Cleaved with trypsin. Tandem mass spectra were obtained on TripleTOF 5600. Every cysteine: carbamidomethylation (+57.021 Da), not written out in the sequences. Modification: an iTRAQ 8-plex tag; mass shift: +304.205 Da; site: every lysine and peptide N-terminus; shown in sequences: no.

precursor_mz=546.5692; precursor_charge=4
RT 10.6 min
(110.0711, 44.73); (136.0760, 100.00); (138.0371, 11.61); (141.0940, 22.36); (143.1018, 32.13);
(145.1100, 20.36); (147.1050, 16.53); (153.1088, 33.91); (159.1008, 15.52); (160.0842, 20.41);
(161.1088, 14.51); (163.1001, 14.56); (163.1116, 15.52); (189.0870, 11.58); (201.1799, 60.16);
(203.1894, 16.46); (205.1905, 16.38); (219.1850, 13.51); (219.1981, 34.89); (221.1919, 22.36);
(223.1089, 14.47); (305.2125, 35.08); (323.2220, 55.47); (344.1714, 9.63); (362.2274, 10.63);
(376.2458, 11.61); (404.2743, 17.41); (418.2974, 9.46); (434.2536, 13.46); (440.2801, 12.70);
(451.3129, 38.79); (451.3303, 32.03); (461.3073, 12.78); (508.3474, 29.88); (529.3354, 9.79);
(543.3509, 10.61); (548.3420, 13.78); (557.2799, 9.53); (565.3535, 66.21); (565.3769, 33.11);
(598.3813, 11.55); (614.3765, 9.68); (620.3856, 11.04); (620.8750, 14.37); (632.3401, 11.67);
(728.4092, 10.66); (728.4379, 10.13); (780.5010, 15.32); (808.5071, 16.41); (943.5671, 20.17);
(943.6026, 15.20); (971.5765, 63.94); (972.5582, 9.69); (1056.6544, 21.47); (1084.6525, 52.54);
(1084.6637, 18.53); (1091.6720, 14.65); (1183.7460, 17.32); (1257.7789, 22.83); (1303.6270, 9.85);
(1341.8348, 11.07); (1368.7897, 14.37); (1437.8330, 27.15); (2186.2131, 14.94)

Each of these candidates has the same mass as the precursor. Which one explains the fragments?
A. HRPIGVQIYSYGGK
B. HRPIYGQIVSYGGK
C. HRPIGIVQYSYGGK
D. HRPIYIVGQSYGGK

Option D, HRPIYIVGQSYGGK. Matched b and y ions stand at 8 for A, 9 for B, 8 for C and 13 for D.

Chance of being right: 99%
Assignments:
110.0711  imm H
136.0760  imm Y
305.2125  tag ion
362.2274  b6³⁺
451.3129  y1
508.3474  y2
548.3420  y3-NH3
565.3535  y3
598.3813  b2
620.8750  b8²⁺
728.4092  b10²⁺
728.4379  y4
808.5071  b4
971.5765  b5
1056.6544  a6
1084.6525  b6
1183.7460  b7
1368.7897  b9
1437.8330  b10-H2O